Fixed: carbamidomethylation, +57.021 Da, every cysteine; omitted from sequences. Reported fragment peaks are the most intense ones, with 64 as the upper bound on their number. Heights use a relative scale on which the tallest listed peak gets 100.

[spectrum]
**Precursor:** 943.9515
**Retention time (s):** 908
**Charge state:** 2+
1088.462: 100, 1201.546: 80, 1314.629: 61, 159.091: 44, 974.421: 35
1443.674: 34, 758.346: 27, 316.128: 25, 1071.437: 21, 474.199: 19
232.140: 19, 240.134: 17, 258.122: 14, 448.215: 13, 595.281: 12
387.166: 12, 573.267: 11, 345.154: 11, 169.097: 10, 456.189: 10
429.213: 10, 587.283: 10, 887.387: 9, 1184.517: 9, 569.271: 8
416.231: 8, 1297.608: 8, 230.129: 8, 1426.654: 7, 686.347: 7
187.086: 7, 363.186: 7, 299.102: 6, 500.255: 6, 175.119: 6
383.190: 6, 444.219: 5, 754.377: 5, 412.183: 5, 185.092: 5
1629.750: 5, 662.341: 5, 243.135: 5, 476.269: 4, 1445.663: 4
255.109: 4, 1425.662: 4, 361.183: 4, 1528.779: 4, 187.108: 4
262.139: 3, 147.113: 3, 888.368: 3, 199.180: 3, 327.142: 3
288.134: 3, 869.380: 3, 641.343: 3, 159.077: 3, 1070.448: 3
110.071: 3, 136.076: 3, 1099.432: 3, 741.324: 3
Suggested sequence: VSAWELINSEYFSEGR, probability 99%
Modifications: none
Formula: C85H123N21O28
Precursor mass error: +2.0 ppm
Share of listed intensity explained: 85%
What each peak is:
175.119: y1+
232.140: y2+
361.183: y3+
448.215: y4+
595.281: y5+
758.346: y6+
887.387: y7+
974.421: y8+
1088.462: y9+
1201.546: y10+
1314.629: y11+
1443.674: y12+
1629.750: y13+
187.108: b2+
444.219: b4+
573.267: b5+
686.347: b6+
741.324: y6-NH3+
869.380: y7-H2O+
1070.448: y9-H2O+
1071.437: y9-NH3+
1184.517: y10-NH3+
1297.608: y11-NH3+
1425.662: y12-H2O+
1426.654: y12-NH3+
169.097: b2-H2O+
240.134: b3-H2O+
416.231: a4+
159.077: int(SA)
230.129: int(AW-CO)
243.135: int(EL)
258.122: int(AW)
288.134: int(WE-CO)
316.128: int(WE)
327.142: int(SAW-H2O)
345.154: int(SAW)
387.166: int(AWE)
429.213: int(WEL)
474.199: int(SAWE)
136.076: immonium Y
159.091: immonium W

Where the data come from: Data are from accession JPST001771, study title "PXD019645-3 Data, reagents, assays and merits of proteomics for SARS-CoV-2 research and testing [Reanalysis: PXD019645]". The sample: material: cells. Proteins were subjected to digestion with trypsin. Run on Orbitrap Fusion Lumos.